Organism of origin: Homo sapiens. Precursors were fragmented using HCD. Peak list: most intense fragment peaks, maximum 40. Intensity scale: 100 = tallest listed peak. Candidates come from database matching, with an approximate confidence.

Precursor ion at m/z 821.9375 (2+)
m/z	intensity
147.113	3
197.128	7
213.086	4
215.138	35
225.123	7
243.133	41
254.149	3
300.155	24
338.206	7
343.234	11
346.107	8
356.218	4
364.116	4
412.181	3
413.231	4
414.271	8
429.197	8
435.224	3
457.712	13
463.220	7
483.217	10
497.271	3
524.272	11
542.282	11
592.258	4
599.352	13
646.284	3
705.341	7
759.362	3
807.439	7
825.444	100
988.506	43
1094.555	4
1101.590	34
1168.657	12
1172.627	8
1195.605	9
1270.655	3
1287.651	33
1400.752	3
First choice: ELIN[+0.9840]ALYPEGQAPVK (confidence 0.99)
Modified residues: deamidation on N4 | Precursor error: -0.6 ppm | Matched intensity: 83% | From protein: Transgelin-2 (TAGLN2, P37802) | Location: 64-78 | Taxon: Homo sapiens | Residues the ladder does not order: E1-L2, P8-E9, G10-Q11, P13-V14
Labelled peaks:
147.113: y(1)
197.128: int(PV)
215.138: a(2)
225.123: b(2)-H2O
243.133: b(2)
300.155: int(IN[+0.9840]A)
338.206: b(3)-H2O
343.234: y(3)
356.218: b(3)
412.181: int(PEGQ)
413.231: y(8)²⁺
414.271: y(4)
463.220: int(N[+0.9840]ALY)
483.217: int(PEGQA)
524.272: b(5)-H2O
542.282: b(5)
599.352: y(6)
807.439: y(8)-H2O
825.444: y(8)
988.506: y(9)
1101.590: y(10)
1172.627: y(11)
1287.651: y(12)
1400.752: y(13)